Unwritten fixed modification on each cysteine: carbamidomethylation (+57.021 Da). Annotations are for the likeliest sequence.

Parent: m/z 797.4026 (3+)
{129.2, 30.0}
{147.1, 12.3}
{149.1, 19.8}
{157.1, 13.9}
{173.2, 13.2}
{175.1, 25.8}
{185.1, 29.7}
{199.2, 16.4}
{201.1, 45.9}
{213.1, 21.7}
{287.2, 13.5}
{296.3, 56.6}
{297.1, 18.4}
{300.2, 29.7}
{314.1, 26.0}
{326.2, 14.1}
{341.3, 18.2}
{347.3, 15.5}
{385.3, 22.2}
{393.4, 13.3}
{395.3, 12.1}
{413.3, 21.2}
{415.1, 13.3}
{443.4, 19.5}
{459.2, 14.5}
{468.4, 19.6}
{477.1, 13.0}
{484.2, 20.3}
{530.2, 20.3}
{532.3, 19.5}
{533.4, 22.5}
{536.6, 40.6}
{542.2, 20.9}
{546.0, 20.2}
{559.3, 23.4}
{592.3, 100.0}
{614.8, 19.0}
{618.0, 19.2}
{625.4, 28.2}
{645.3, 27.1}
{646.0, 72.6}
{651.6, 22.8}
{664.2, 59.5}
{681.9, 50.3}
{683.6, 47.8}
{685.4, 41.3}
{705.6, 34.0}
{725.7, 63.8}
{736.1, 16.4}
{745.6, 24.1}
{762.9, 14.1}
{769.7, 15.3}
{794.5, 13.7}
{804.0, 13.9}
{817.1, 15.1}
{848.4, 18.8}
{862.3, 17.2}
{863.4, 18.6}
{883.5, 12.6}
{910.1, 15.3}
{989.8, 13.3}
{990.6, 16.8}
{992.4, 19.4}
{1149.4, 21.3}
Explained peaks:
- y1 +K, 147.1
- y3 +AE, 347.3
- y5 +KG, 532.3
- y9, 862.3
- y12 +SAE, 1149.4
- y18++, 883.5
- y20++ +LV, 989.8
- b2 +IS, 201.1
- b3 +L, 314.1
- b4 +V, 413.3
- b6 +LV, 625.4
- y1-H2O, 129.2
- b3-H2O, 296.3
- b18-H2O++, 863.4
- a2, 173.2
Best match: ISLVLVAEESAESAESAGDKGAEK (prob. 90%)
PTMs: none; Chemical formula: C100H168N26O41; Theoretical neutral mass: 2389.1860 Da; Explained intensity: 22%; Backbone bonds with an ion: 9 of 23; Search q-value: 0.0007; Precursor neutral mass: 2389.186 Da

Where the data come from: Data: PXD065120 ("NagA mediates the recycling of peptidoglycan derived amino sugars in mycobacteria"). Source species: Mycolicibacterium smegmatis. Whole-cell proteomics of Mycobacterium smegmatis wild type and a nagA deletion mutant grown in 7H9 medium to mid-exponential phase. The study asks how loss of the GlcNAc-6-P deacetylase NagA changes cell wall related protein abundance. Sample conditions: material: whole cells; medium: Middlebrook 7H9; time: mid-exponential phase (OD600 0.8); genotype: wild type. Protein digestion was performed with trypsin. Mass spectrometer: Orbitrap Fusion. The fragment scans are low resolution (about ±0.5 m/z).